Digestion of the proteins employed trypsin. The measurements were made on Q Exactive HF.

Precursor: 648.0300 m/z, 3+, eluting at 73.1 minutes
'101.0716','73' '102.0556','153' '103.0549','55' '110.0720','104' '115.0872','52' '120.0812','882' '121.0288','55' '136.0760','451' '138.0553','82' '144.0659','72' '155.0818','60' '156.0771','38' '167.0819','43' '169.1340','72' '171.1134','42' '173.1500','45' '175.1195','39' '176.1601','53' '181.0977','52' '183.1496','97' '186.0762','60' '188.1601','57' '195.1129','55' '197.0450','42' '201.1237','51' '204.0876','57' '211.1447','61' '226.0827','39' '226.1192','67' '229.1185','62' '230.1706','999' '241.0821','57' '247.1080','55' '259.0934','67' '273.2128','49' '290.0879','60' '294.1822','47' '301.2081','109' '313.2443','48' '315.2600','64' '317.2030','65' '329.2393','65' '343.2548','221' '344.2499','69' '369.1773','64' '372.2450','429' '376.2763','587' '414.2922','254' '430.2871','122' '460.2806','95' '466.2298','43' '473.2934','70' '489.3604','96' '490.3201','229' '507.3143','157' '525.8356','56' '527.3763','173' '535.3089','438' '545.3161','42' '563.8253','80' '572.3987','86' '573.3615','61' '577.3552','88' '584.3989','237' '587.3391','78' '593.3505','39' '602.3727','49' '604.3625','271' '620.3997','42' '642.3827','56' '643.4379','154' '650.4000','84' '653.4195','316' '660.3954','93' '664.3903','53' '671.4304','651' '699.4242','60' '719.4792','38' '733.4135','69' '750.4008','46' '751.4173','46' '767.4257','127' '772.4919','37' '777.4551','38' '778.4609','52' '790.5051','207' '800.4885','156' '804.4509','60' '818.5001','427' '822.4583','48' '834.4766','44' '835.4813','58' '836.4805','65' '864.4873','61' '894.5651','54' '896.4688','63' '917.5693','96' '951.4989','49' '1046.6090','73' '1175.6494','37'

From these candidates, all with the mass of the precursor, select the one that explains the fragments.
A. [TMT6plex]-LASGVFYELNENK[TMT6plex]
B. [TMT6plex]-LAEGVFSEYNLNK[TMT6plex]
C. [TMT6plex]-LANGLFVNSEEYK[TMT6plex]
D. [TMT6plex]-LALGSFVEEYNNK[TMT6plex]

Select D ([TMT6plex]-LALGSFVEEYNNK[TMT6plex]). Compare the matched b and y ions: 5 for A, 5 for B, 3 for C and 14 for D.

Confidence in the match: secure, 99%
Peak assignments:
cleaved tag	230.1706
F immonium	120.0812
b(5)	671.4304
y(1)	376.2763
Y immonium	136.0760
b(6)	818.5001
b(5)-H2O	653.4195
y(3)	604.3625
b(2)	414.2922
b(4)	584.3989
y(2)	490.3201
b(1)	343.2548
a(6)	790.5051
b(3)	527.3763
b(6)-H2O	800.4885
a(5)	643.4379
E immonium	102.0556
y(4)	767.4257
b(7)	917.5693
y(3)-NH3	587.3391
b(8)	1046.6090
y(2)-NH3	473.2934
int EE	259.0934
a(1)	315.2600
y(5)	896.4688
int VE	229.1185
int EE-H2O	241.0821
int VE-CO	201.1237
y(4)-NH3	750.4008
int LG	171.1134
b(9)	1175.6494